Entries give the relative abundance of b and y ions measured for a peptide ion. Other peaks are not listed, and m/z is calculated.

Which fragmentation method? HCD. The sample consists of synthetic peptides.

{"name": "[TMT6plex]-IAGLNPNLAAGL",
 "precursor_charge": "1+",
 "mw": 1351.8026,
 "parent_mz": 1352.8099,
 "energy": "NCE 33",
 "ms2": {"343.254": [20.0, "b1"], "414.291": [20.0, "b2"], "444.282": [1.0, "y5"], "471.313": [28.0, "b3"], "584.397": [40.0, "b4"], "655.377": [12.0, "y7"], "698.440": [100.0, "b5"], "769.420": [2.0, "y8"], "795.493": [7.0, "b6"], "909.536": [27.0, "b7"], "1010.563": [1.0, "y11"], "1022.620": [25.0, "b8"], "1093.657": [23.0, "b9"], "1164.694": [12.0, "b10"], "1221.715": [4.0, "b11"]}}

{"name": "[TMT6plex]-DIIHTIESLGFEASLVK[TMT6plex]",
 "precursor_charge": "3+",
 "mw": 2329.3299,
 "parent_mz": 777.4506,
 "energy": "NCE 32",
 "ms2": {"345.197": [2.0, "b1"], "354.716": [20.2, "b4++"], "376.276": [72.7, "y1"], "405.240": [60.6, "b5++"], "458.281": [6.1, "b2"], "461.782": [20.2, "b6++"], "475.344": [74.8, "y2"], "526.303": [67.7, "b7++"], "569.819": [71.7, "b8++"], "571.365": [20.2, "b3"], "588.428": [33.3, "y3"], "626.361": [13.1, "b9++"], "654.872": [100.0, "b10++"], "675.460": [65.7, "y4"], "708.424": [21.2, "b4"], "728.406": [24.2, "b11++"], "746.497": [64.6, "y5"], "792.927": [55.6, "b12++"], "809.472": [12.1, "b5"], "828.446": [31.3, "b13++"], "871.962": [12.1, "b14++"], "875.540": [40.4, "y6"], "922.556": [10.1, "b6"], "928.504": [2.0, "b15++"], "1022.608": [22.2, "y7"], "1051.599": [13.1, "b7"], "1079.630": [66.7, "y8"], "1138.631": [5.1, "b8"], "1192.714": [8.1, "y9"], "1279.746": [10.1, "y10"], "1308.736": [4.0, "b10"], "1408.788": [10.1, "y11"]}}

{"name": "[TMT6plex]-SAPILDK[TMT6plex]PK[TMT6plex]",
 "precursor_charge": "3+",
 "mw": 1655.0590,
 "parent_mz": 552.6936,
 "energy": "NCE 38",
 "ms2": {"317.202": [26.0, "b1"], "376.276": [36.0, "y1"], "388.239": [44.0, "b2"], "415.797": [100.0, "y3++"], "473.328": [68.0, "y2"], "529.852": [11.0, "y5++"], "592.376": [16.0, "b7++"], "598.376": [13.0, "b4"], "634.921": [38.0, "y7++"], "670.439": [17.0, "y8++"], "711.460": [7.0, "b5"], "826.487": [46.0, "b6"], "830.586": [8.0, "y3"], "945.613": [3.0, "y4"], "1058.697": [3.0, "y5"]}}

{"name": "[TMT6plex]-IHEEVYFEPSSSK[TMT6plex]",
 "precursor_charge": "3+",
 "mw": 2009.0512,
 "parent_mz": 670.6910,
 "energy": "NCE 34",
 "ms2": {"240.660": [2.0, "b2++"], "305.182": [11.0, "b3++"], "343.254": [5.0, "b1"], "367.716": [39.0, "y5++"], "369.703": [86.0, "b4++"], "376.276": [14.0, "y1"], "419.237": [100.0, "b5++"], "463.308": [17.0, "y2"], "480.313": [9.0, "b2"], "500.769": [27.0, "b6++"], "550.340": [24.0, "y3"], "574.303": [3.0, "b7++"], "587.303": [4.0, "y8++"], "609.356": [6.0, "b3"], "637.372": [25.0, "y4"], "638.824": [2.0, "b8++"], "734.425": [68.0, "y5"], "738.398": [21.0, "b4"], "837.467": [21.0, "b5"], "863.467": [6.0, "y6"], "1000.530": [11.0, "b6"], "1010.536": [3.0, "y7"], "1147.599": [3.0, "b7"], "1276.641": [4.0, "b8"]}}

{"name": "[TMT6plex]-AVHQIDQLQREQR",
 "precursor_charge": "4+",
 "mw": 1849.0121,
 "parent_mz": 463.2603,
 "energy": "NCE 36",
 "ms2": {"175.119": [16.0, "y1"], "269.171": [15.0, "b3++"], "294.664": [1.0, "y4++"], "301.207": [46.0, "b1"], "303.178": [28.0, "y2"], "333.200": [25.0, "b4++"], "358.694": [3.0, "y5++"], "389.742": [2.0, "b5++"], "400.276": [100.0, "b2"], "415.236": [5.0, "y6++"], "432.220": [7.0, "y3"], "447.256": [11.0, "b6++"], "479.265": [45.0, "y7++"], "484.255": [3.0, "y11+++"], "511.285": [4.0, "b7++"], "536.778": [33.0, "y8++"], "559.307": [2.0, "b12+++"], "593.320": [38.0, "y9++"], "657.350": [28.0, "y10++"], "725.879": [2.0, "y11++"]}}

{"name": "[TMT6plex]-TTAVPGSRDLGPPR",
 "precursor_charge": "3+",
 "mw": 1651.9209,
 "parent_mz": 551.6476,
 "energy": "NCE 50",
 "ms2": {"175.119": [48.0, "y1"], "272.172": [12.0, "y2"], "331.218": [33.0, "b1"], "369.224": [15.0, "y3"], "426.246": [29.0, "y4"], "432.266": [82.0, "b2"], "500.293": [3.0, "b8++"], "503.303": [100.0, "b3"], "526.286": [6.0, "y10++"], "539.330": [71.0, "y5"], "557.806": [22.0, "b9++"], "602.371": [41.0, "b4"], "642.859": [11.0, "b11++"], "654.357": [11.0, "y6"], "756.445": [3.0, "b6"], "843.477": [3.0, "b7"], "954.512": [3.0, "y9"], "1051.564": [5.0, "y10"]}}